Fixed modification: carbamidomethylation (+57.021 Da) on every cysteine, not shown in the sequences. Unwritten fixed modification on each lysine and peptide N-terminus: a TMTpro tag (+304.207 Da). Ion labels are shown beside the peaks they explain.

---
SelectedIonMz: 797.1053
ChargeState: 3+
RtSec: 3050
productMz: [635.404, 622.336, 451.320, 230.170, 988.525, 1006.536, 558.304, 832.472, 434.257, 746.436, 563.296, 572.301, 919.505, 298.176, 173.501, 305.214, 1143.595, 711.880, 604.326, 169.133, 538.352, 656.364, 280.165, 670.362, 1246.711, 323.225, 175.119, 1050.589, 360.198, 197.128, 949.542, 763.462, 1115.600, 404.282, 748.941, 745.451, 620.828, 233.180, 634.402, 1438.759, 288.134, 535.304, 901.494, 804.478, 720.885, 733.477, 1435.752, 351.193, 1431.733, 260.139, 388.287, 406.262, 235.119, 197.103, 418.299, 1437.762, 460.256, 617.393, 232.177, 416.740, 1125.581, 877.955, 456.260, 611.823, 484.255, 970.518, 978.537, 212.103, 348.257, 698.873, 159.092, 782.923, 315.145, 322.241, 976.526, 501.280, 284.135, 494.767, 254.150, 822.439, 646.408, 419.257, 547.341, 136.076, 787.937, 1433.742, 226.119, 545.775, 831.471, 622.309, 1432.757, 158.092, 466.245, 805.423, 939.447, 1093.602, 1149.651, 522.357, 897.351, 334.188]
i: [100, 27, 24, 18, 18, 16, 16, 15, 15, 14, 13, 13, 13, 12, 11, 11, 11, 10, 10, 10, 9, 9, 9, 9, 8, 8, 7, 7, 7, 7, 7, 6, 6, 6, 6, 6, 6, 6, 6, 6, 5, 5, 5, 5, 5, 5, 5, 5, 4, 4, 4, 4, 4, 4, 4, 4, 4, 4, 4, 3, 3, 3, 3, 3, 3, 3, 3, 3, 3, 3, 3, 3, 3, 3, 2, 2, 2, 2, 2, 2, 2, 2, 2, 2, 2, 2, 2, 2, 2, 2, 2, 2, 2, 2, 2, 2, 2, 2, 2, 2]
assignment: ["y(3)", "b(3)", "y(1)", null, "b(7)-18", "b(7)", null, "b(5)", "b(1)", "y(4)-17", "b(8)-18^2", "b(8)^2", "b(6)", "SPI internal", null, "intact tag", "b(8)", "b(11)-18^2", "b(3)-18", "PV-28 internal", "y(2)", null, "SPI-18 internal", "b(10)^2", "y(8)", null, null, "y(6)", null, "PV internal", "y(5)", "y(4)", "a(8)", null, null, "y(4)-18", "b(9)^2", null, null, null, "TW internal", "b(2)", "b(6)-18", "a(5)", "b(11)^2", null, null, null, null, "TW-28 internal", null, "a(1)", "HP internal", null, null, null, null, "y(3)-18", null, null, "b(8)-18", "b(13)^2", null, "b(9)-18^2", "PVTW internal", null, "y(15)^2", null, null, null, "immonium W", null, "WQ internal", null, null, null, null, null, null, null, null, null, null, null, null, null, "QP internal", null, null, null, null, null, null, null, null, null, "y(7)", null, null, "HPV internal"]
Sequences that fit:
- ETSPISSHPVTWQPSK (0.99)
Molecular formula: C95[13C]14H171N23[15N]4O32
Mass error: +0.3 ppm
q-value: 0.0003
From protein: Regulating synaptic membrane exocytosis protein 1 (Rims1, Q9JIR4)
Position in protein: 590-605
Precursor neutral mass: 2388.294 Da

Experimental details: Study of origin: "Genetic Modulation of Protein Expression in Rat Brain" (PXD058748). The sample was prepared from Rattus norvegicus. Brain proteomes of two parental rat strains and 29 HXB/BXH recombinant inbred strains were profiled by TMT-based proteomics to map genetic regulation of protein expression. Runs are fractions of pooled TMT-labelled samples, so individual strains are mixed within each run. Whole brain lysed in urea, Lys-C and trypsin digestion, 11-plex or 16-plex TMT labelling, offline basic reversed-phase fractionation, acidic LC-MS/MS on Orbitrap Fusion. Recorded for this sample: material: whole brain. enzyme=trypsin. The mass spectrometer used was Orbitrap Fusion, with HCD as the fragmentation method.